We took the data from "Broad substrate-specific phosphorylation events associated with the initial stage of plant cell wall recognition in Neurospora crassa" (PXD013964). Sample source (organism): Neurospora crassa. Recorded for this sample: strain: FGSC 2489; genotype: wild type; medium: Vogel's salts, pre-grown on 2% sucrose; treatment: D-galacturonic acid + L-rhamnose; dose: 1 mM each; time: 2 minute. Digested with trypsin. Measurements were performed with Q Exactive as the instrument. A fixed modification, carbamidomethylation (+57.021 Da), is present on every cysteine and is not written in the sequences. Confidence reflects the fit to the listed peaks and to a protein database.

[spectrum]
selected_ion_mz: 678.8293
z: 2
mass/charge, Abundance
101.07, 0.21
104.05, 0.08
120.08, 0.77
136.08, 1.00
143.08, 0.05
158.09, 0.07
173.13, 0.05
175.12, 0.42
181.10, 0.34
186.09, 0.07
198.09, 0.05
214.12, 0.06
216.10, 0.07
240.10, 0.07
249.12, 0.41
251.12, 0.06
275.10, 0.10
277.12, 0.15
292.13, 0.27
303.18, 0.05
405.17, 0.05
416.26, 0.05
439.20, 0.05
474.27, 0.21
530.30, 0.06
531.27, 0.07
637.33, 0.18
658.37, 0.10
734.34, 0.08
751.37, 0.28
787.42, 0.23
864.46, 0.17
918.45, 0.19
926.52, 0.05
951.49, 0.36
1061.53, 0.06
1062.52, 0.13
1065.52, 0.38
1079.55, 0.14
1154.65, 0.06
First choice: YQFMEQNLQR
ID confidence: highly likely
Other possibilities: n/a
PTMs: none
Chemical formula: C59H89N17O18S
Theoretical neutral mass: 1355.6292 Da
Error: +10.9 ppm
Backbone bonds with an ion: 7 of 9
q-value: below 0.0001
Organism: Neurospora crassa
Order not shown by the fragments: Y1-Q2, M4-E5
Identified fragments: 101.07 Q immonium, 104.05 M immonium, 120.08 F immonium, 136.08 Y immonium, 158.09 y1-NH3, 175.12 y1, 275.10 b2-NH3, 292.13 b2, 303.18 y2, 416.26 y3, 439.20 b3, 530.30 y4, 658.37 y5, 918.45 y7, 1065.52 y8
Looks chimeric with: FEQSLNYGLER (2+), giving 277.12 b2, 405.17 b3, 474.27 y4, 637.33 y5, 751.37 y6, 864.46 y7, 951.49 y8, 1079.55 y9